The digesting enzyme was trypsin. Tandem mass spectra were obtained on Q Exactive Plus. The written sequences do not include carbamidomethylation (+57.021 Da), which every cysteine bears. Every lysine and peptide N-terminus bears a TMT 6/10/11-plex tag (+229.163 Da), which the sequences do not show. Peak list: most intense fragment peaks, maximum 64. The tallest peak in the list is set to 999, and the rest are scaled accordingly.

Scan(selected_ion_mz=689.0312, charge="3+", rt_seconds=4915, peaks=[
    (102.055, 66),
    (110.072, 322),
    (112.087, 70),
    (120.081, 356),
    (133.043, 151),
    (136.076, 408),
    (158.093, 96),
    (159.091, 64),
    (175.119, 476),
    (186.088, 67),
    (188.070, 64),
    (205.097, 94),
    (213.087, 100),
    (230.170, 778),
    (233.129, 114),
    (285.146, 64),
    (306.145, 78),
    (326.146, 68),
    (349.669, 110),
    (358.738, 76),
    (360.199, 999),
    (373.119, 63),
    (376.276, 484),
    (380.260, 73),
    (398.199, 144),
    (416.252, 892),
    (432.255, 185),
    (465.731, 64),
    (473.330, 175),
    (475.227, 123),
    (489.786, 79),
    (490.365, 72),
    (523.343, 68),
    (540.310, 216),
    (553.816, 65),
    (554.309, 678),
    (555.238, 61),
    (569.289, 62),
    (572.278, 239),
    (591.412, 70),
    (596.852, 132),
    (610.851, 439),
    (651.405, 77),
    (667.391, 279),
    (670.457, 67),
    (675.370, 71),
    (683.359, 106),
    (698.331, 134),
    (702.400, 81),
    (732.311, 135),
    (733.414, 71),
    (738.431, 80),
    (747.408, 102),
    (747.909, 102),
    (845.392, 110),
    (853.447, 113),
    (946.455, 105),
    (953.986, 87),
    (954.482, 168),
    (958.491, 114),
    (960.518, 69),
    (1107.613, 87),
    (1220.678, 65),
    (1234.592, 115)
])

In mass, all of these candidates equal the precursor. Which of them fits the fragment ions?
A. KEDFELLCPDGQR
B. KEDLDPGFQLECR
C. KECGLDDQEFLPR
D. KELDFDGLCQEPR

A
Looking at matched b and y ions, we get 17 for A, 4 for B, 2 for C and 2 for D.

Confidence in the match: firm, 99%
Peak annotations: 102.055 immonium E; 112.087 immonium R-17; 120.081 immonium F; 133.043 immonium C(cam); 158.093 y1-17; 175.119 y1; 186.088 internal GQ; 213.087 internal PD; 230.170 intact tag; 358.738 b2^2; 360.199 y3; 373.119 internal CPD; 416.252 b3^2; 475.227 y4; 489.786 b4^2; 554.309 b5^2; 572.278 y5; 610.851 b6^2; 667.391 b7^2; 683.359 precursor-17^3; 732.311 y6; 747.408 b8^2; 747.909 b8^2+i; 845.392 y7; 853.447 b10^2; 1107.613 b5; 1220.678 b6; 1234.592 y10